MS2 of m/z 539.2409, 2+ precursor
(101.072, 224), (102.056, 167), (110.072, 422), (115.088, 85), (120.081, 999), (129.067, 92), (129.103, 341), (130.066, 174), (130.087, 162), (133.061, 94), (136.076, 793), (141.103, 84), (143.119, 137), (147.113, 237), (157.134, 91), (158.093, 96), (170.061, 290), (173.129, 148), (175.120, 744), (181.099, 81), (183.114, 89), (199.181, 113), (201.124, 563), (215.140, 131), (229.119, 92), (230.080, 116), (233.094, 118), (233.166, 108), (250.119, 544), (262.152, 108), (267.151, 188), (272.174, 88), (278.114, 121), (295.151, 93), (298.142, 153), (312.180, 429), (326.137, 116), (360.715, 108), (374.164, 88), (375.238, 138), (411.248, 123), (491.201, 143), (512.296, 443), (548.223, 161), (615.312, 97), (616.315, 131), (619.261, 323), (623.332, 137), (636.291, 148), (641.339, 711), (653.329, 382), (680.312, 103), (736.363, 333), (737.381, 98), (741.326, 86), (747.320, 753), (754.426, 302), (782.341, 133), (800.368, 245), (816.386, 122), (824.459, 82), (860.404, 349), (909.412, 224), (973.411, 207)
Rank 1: NYM(ox)DYLSR [very high]
Modified residues: oxidation on M3; Precursor mass error: +7.0 ppm; Share of listed intensity explained: 24%; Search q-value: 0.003; Neutral mass: 1076.467 Da
Interpreted peaks: 136.076: immonium Y, 158.093: y1-NH3, 175.120: y1, 250.119: a2, 262.152: y2, 278.114: b2, 375.238: y3, 653.329: y5, 736.363: y6-CH4SO, 800.368: y6

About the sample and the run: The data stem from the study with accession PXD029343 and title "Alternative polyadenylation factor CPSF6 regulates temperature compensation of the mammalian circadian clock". The sample was taken from Homo sapiens. Conditions of this sample: strain: U-2 OS; material: cells. For digestion, trypsin was used. Instrument and fragmentation method: Q Exactive HF, HCD.